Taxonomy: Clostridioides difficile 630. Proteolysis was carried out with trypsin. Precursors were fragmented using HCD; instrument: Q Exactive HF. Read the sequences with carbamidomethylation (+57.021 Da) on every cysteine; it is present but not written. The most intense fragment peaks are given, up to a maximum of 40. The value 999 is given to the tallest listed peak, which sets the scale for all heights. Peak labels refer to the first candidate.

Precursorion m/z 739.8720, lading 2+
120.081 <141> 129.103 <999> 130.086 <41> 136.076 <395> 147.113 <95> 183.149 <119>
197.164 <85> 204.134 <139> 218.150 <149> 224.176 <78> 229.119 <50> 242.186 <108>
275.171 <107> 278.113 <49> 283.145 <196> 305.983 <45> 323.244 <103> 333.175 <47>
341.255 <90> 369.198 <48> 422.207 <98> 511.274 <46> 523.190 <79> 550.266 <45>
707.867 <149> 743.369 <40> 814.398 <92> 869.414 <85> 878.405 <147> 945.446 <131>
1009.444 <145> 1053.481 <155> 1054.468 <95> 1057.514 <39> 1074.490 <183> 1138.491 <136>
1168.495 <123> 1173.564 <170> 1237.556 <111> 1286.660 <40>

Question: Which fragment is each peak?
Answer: 147.113: y1, 204.134: y2, 275.171: y3, 422.207: y4, 550.266: y5, 878.405: y8, 1009.444: y9, 1138.491: y10, 1237.556: y11, 242.186: b2, 341.255: b3, 129.103: y1-H2O, 130.086: y1-NH3, 743.369: y7-CH4SO, 945.446: y9-CH4SO, 1074.490: y10-CH4SO, 1173.564: y11-CH4SO, 224.176: b2-H2O, 323.244: b3-H2O, 707.867: parent-CH4SO²⁺

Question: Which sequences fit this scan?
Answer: {"KLVEMAEQQM[+15.9949]AGK": "99%"}

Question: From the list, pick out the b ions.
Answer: b2 and b3.